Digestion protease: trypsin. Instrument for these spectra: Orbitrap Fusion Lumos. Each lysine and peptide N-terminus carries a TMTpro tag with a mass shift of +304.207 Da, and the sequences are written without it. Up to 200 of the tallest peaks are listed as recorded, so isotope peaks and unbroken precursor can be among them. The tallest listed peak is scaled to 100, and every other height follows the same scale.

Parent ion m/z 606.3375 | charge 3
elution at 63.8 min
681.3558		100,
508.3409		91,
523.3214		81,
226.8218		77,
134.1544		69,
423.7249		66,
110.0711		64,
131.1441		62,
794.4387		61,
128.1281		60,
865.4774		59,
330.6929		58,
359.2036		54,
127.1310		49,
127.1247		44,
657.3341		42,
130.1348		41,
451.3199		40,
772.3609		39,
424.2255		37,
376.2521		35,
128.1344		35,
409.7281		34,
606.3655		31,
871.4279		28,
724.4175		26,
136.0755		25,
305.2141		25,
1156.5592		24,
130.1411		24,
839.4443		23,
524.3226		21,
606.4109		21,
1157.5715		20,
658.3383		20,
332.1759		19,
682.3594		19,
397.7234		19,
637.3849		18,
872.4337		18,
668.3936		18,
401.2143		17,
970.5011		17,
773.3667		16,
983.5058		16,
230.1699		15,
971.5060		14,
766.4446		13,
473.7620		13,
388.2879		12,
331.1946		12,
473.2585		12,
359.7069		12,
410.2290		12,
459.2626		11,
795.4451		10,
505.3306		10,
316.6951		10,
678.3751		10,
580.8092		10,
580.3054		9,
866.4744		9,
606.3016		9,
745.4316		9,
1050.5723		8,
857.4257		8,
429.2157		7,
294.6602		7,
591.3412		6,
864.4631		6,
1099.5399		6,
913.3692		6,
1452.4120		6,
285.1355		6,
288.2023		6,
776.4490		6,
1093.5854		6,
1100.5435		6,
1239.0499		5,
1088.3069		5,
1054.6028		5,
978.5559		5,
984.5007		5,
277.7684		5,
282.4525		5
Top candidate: MSTGLALDSEGK (99%)
Modifications: only the fixed ones
Intensity explained: 42%
Cleavages seen: 8 of 11
Neutral mass: 1815.991 Da
Assignments: {"127.1247": "reporter", "127.1310": "reporter", "128.1281": "reporter", "128.1344": "reporter", "130.1348": "reporter", "130.1411": "reporter", "131.1441": "reporter", "134.1544": "reporter", "305.2141": "tag ion", "451.3199": "y1", "508.3409": "y2", "637.3849": "y3", "681.3558": "b4", "682.3594": "b4 isotope", "724.4175": "y4", "766.4446": "a5", "794.4387": "b5", "795.4451": "b5 isotope", "839.4443": "y5", "865.4774": "b6", "866.4744": "b6 isotope", "978.5559": "b7", "1093.5854": "b8"}
Probably co-isolated: AFHGEVVDYATFR/3 at m/z 605.98, with b2 523.3214, y5 657.3341, y6 772.3609, y7 871.4279, y8 970.5011, y9 1099.5399, y10 1156.5592